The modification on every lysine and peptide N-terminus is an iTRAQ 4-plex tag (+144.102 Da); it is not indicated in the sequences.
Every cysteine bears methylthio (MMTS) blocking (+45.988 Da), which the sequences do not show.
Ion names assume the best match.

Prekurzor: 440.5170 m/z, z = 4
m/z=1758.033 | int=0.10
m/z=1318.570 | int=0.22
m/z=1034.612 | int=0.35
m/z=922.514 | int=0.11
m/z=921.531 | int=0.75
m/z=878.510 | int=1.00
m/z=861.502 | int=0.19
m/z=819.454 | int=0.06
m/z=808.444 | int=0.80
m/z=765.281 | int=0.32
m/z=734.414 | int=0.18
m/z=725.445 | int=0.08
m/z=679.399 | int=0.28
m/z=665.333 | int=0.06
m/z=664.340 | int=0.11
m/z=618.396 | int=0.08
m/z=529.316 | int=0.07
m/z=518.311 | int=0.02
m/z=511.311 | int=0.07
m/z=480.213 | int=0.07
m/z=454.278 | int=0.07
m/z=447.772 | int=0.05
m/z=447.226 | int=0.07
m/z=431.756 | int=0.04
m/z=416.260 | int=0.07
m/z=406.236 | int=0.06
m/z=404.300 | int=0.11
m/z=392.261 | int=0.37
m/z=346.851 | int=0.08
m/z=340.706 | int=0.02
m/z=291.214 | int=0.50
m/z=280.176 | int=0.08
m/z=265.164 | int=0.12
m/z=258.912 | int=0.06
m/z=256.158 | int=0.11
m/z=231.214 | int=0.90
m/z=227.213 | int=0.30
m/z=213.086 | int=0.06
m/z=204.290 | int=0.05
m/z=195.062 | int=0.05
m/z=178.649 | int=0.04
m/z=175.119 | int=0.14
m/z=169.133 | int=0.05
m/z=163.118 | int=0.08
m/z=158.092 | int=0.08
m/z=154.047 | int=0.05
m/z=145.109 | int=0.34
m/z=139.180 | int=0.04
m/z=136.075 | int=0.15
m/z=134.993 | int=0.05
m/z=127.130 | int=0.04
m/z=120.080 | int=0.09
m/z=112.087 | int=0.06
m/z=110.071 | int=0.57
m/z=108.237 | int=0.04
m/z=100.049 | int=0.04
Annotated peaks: y1 (291.214) | y2 (392.261) | y3 (529.316) | y3(2+) (265.164) | y5 (725.445) | y6(3+) (280.176) | b3 (679.399) | b4 (808.444) | b5 (921.531) | b6 (1034.612) | y3-H2O (511.311) | y3-H2O(2+) (256.158) | imm(H) (110.071) | imm(F) (120.080) | tag ion (145.109)
Matches: {"FKDEIIPVHTK": "firm, 99%"}
Mods: only the fixed ones | Chemical formula: C74[13C]9H135N18[15N]3O20 | Calculated monoisotopic mass: 1758.0405 Da | Mass error: -0.9 ppm | Measured neutral mass: 1758.039 Da | Order not shown by the fragments: F1-D3, P7-V8

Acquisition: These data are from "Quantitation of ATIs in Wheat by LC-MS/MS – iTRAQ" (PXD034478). Species listed for the study: Triticum aestivum and Triticum turgidum subsp. durum. Amylase/trypsin inhibitors (ATIs) were silenced in common wheat (Bobwhite, by RNAi) and durum wheat (Svevo, by CRISPR-Cas9 editing), and controls and silenced lines were compared by several LC-MS/MS quantitation approaches. In this iTRAQ dataset each durum or common wheat repetition combined the control cultivar (two channels) and one silenced line (two channels) in a 4-plex, fractionated into 12 high-pH fractions. Sample details: material: wholemeal flour (grain); extract: total extractable protein (50% 1-propanol, Tris-HCl, DTT), tryptic peptides; itraq mix: control cultivar (114, 116) and ATI-silenced line (115, 117). Proteolysis: trypsin. The instrument in this experiment was Q Exactive HF.